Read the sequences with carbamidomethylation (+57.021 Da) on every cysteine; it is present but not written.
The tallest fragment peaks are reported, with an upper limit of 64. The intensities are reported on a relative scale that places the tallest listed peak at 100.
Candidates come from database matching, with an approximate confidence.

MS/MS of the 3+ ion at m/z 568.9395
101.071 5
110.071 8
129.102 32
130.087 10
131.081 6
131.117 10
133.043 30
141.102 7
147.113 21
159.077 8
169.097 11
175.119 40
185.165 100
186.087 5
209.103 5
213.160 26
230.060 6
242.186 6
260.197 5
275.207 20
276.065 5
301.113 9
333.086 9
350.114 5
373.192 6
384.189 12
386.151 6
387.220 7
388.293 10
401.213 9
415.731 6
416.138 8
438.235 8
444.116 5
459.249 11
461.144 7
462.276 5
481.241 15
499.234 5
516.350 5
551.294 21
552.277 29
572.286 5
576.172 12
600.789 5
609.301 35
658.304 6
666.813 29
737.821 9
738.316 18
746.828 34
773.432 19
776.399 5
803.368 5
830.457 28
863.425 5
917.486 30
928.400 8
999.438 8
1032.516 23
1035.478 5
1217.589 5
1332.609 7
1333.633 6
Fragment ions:
- 101.071: Q immonium
- 129.102: y1-H2O
- 130.087: y1-NH3
- 133.043: C(cam) immonium
- 147.113: y1
- 185.165: a2
- 186.087: internal-GQ
- 213.160: b2
- 242.186: internal-LK
- 275.207: y2
- 276.065: internal-CN[+0.9840]
- 301.113: internal-N[+0.9840]GQ
- 333.086: internal-CN[+0.9840]G
- 373.192: b3
- 386.151: internal-PCQ
- 387.220: y6++
- 388.293: y3
- 415.731: y7++
- 416.138: internal-N[+0.9840]GQD
- 459.249: y8++
- 461.144: internal-CN[+0.9840]GQ
- 499.234: internal-PCQL
- 516.350: y4
- 572.286: y10-NH3++
- 600.789: y11-NH3++
- 609.301: y11++
- 658.304: y12-NH3++
- 666.813: y12++
- 737.821: y13-H2O++
- 738.316: y13-NH3++
- 746.828: y13++
- 773.432: y6
- 803.368: y14++
- 830.457: y7
- 917.486: y8
- 1032.516: y9
- 1217.589: y11
- 1332.609: y12
Peptide candidates:
* VLCN[+0.9840]GQDSGPCQLKK, probability 99%
Mods: deamidation on N4
Calculated mass: 1703.7971 Da
Matched intensity: 70%
Bond coverage: 12 of 14
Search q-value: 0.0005
Observed mass: 1703.797 Da
Residues the ladder does not order: G5-Q6, P10-C11

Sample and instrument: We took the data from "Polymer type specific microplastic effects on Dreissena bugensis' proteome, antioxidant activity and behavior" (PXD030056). Species of origin: Dreissena rostriformis bugensis. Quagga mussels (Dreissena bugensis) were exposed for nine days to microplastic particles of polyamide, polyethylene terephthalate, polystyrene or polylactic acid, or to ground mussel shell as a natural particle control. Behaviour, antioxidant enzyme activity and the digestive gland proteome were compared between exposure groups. enzyme=trypsin. Acquisition instrument: Q Exactive HF-X.